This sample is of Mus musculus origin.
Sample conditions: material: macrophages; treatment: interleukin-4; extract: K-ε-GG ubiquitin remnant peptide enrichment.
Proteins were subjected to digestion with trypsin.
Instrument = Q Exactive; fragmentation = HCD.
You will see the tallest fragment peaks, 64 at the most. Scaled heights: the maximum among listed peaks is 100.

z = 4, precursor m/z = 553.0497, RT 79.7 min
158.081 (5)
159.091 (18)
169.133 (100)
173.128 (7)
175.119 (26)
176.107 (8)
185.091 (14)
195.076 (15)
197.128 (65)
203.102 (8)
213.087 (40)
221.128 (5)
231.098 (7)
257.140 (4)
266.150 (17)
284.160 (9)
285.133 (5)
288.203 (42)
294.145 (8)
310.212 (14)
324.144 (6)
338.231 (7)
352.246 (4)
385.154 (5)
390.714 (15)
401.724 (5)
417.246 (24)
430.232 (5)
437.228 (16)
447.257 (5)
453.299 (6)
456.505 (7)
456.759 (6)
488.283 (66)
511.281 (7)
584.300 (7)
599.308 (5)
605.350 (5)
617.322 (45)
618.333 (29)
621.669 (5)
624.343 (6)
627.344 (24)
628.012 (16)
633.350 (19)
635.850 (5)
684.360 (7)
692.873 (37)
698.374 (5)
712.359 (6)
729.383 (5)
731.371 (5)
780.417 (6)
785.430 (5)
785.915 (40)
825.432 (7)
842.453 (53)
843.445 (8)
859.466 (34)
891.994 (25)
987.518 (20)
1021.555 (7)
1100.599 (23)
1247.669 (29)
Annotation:
169.133 internal-VP-CO
488.283 y4
197.128 internal-VP
842.453 y12++
617.322 y5
288.203 y2
213.087 b2-H2O
785.915 y11++
692.873 y10++
859.466 y6
1247.669 y9
175.119 y1
891.994 y13++
417.246 y3
627.344 y14+++
1100.599 y8
987.518 y7
633.350 internal-PVLWH
159.091 imm. W
437.228 internal-LWH
310.212 internal-PVL
203.102 a2
684.360 y10-NH3++
231.098 b2
584.300 internal-LWHF
324.144 internal-WH
780.417 internal-PVLWHF
624.343 y9++
599.308 y5-H2O
285.133 internal-HF
430.232 y6++
257.140 internal-HF-CO
Best hit: ETVPVLWHFLQK(+114.04)EAELR - very strong, 99%
Elemental formula: C102H157N27O28; Calculated monoisotopic mass: 2208.1691 Da; Error: +0.3 ppm; Intensity explained: 76%; Bonds covered: 15 of 16; Order taken from the database: E1-T2